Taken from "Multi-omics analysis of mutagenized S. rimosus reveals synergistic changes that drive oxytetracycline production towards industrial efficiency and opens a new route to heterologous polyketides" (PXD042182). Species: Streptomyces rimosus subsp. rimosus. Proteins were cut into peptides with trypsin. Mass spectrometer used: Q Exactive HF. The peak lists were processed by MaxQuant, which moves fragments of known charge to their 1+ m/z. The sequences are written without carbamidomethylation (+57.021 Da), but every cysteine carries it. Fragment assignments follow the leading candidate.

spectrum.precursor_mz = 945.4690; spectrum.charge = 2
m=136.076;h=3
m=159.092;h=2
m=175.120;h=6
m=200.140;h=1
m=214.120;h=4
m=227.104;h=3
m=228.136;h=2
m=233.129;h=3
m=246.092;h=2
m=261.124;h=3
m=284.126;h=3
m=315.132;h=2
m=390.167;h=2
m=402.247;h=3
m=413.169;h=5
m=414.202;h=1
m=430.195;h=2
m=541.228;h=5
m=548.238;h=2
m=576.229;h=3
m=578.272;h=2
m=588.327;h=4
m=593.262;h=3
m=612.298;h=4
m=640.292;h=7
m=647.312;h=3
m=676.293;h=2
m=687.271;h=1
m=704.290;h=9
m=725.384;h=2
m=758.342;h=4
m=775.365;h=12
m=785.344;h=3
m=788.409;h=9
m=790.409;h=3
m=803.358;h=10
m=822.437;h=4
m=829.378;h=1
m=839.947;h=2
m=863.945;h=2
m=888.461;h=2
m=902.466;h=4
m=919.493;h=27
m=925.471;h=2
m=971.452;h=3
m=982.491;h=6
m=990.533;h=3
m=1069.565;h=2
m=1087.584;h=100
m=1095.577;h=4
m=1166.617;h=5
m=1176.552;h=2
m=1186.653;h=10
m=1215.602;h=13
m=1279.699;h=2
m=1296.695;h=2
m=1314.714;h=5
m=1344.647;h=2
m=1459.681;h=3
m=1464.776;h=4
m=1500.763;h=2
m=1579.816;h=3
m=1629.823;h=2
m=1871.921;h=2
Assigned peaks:
y1 +R: 175.120
y4 +GGI: 402.247
y5 +W: 588.327
y6 +H: 725.384
y7 +P: 822.437
y8 +P: 919.493
y9 +A: 990.533
y10 +P: 1087.584
y11 +V: 1186.653
y12 +Q: 1314.714
y14 +GE: 1500.763
y15 +E: 1629.823
y16 2+ +P: 863.945
b2 +YP: 261.124
b3 +E: 390.167
b5 +GE: 576.229
b6 +Q: 704.290
b7 +V: 803.358
b9 +PA: 971.452
y8-NH3: 902.466
b6-NH3: 687.271
b7-H2O: 785.344
a2: 233.129
a5: 548.238
a6: 676.293
a7: 775.365
QV-CO internal: 200.140
PE internal: 227.104
QV internal: 228.136
PEG internal: 284.126
GEQ internal: 315.132
PEGE internal: 413.169
GEQV internal: 414.202
PEGEQ internal: 541.228
PEGEQV internal: 640.292
imm Y: 136.076
imm W: 159.092
Best hit: YPEGEQVPAPPHWGGIR
Confidence: almost certain, 99%
Modifications: none
Elemental formula: C87H124N24O24
Share of listed intensity explained: 74%
Bonds covered: 13 of 16
Protein's organism: Streptomyces rimosus
Stretches of unproven order: G4-E5, G14-I16